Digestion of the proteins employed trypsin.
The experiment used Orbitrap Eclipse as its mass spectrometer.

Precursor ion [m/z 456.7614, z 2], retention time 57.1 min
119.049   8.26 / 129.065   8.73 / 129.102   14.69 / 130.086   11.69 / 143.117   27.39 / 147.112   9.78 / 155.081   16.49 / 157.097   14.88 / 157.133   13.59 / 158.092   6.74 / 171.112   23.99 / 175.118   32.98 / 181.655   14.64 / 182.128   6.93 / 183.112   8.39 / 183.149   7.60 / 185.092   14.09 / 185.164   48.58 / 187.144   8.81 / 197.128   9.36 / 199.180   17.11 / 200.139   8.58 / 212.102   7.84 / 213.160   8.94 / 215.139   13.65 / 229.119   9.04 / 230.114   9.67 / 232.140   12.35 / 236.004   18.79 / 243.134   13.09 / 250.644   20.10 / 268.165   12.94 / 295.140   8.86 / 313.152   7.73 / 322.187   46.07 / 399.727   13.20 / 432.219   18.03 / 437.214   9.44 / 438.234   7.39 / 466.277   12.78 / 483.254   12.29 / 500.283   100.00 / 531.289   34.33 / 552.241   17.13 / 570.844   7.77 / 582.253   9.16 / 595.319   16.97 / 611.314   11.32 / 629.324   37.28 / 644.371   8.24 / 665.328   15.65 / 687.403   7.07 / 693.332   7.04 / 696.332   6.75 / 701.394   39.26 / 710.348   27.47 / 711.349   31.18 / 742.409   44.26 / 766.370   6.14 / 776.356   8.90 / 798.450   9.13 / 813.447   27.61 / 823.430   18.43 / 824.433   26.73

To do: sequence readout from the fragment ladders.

Precursor (2+) at m/z 456.7614: neutral mass 911.508 Da.

We read the y series from the C-terminus, starting from water plus a proton (19.018):
y1 175.118: +156.100 = R
y? 500.283: +325.165 = a stretch that the mass alone does not identify
y? 629.324: +129.041 = E
y? 742.409: +113.085 = L/I
y? 813.447: +71.038 = A
Delta mass, final y ion to intact peptide (MH+): 99.07 = V

That gives VALE{325.165}R; these steps do not settle the rest. I and L are not distinguished.

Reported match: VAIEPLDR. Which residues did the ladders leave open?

325.165 Da is PLD, whose residues add up to 325.164.
Whole peptide: calculated 911.508 Da, measured 911.508.

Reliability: 0.99
Identified fragments: 500.283 (y4), 742.409 (y6), 629.324 (y5), 175.118 (y1), 813.447 (y7), 143.117 (a2), 171.112 (b2), 250.644 (y4^2+), 483.254 (y4-NH3), 611.314 (y5-H2O), 158.092 (y1-NH3)
Probable co-eluting peptide: LPGIVAEGR (2+), giving 232.140 (y2), 268.165 (b3), 432.219 (y4), 531.289 (y5), 644.371 (y6), 701.394 (y7), 798.450 (y8)